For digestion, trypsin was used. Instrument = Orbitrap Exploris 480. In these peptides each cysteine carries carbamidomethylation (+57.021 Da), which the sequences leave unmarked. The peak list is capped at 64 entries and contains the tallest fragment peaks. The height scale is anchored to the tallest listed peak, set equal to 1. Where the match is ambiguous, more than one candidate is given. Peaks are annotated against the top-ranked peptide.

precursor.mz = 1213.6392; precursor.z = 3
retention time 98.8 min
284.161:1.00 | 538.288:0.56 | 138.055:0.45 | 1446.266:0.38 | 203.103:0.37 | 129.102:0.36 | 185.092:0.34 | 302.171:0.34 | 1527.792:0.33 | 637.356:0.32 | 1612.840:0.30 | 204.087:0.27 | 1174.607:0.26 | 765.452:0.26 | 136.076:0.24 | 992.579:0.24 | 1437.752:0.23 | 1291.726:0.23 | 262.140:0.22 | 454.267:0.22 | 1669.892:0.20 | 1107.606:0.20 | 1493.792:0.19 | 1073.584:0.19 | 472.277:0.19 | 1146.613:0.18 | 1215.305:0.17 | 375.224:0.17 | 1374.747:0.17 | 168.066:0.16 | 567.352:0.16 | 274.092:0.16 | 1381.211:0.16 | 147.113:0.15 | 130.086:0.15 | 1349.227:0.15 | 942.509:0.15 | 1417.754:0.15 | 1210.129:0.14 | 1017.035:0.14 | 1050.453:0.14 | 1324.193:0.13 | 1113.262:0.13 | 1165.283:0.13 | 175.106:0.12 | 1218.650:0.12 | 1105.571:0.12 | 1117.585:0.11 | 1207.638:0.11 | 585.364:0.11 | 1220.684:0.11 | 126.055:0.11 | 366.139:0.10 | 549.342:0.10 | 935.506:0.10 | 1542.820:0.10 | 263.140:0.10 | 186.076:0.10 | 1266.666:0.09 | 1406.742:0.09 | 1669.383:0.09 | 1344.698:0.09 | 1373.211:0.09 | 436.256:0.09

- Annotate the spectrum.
  y1 = 147.113 | y2 = 262.140 | y3 = 375.224 | y4 = 538.288 | y5 = 637.356 | y6 = 765.452 | y8 = 992.579 | y9 = 1107.606 | y10 = 1220.684 | y11 = 1291.726 | y12 = 1406.742 | y13 = 1493.792 | y23^2 = 1349.227 | y24^2 = 1417.754 | y25^2 = 1446.266 | y26^2 = 1527.792 | y28^2 = 1612.840 | y29^2 = 1669.383 | y29^3 = 1113.262 | b2 = 203.103 | b3 = 302.171 | b5 = 472.277 | b6 = 585.364 | b9 = 942.509 | b10 = 1105.571 | b11 = 1218.650 | b12 = 1374.747 | b17^2 = 935.506 | b18^2 = 1017.035 | b19^2 = 1073.584 | b21^2 = 1174.607 | b22^2 = 1210.129 | b23^2 = 1266.666 | b24^2 = 1324.193 | b25^2 = 1381.211 | b26^2 = 1437.752 | y1-18 = 129.102 | y1-17 = 130.086 | b2-18 = 185.092 | b3-18 = 284.161 | b5-18 = 454.267 | b6-18 = 567.352 | b28-17^2 = 1542.820 | a2 = 175.106 | prec-18^3 = 1207.638 | int VY = 263.140 | imm. Y = 136.076 | y29^2 iso1 = 1669.892

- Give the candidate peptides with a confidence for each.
  1. TTVLGLYGHYIRPQVGNYLSDAIDNIKVYLDK [fairly confident]